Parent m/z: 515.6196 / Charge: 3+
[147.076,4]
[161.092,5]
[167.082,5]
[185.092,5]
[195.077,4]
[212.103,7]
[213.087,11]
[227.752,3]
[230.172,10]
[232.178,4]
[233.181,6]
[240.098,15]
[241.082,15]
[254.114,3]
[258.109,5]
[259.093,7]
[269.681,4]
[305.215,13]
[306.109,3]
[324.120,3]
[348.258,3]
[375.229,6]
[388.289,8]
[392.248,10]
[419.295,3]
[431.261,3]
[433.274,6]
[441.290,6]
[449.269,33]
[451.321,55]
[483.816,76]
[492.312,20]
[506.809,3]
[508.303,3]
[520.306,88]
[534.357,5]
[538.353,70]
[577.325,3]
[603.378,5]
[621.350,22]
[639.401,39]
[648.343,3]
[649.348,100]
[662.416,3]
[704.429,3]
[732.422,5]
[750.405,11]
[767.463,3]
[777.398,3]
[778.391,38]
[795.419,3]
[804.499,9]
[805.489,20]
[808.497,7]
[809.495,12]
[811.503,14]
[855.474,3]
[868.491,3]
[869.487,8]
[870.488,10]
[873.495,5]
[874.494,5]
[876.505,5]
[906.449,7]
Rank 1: [+304.2071]-SGAEEQTSK[+304.2071]
Match probability: 99%
Molecular formula: C52[13C]14H111N13[15N]4O24; Explained intensity: 63%; Protein's organism: Homo sapiens; Precursor neutral mass: 1543.837 Da
Assignments:
| m/z | ion |
|---|---|
| 451.32 | y1 |
| 538.35 | y2 |
| 269.68 | y2^2 |
| 639.40 | y3 |
| 767.46 | y4 |
| 392.25 | b1 |
| 449.27 | b2 |
| 520.31 | b3 |
| 649.35 | b4 |
| 778.39 | b5 |
| 906.45 | b6 |
| 375.23 | y4-H2O^2 |
| 431.26 | b2-H2O |
| 492.31 | a3 |
| 621.35 | a4 |
| 240.10 | internal EQ-H2O |
| 241.08 | internal EE-H2O |
| 258.11 | internal EQ |
| 259.09 | internal EE |
| 305.22 | intact tag |

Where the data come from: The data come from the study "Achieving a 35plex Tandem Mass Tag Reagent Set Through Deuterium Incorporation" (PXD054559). Material from Homo sapiens was analysed. Sample details: material: cells. Peptides were generated by digestion with trypsin. Fragmentation: HCD.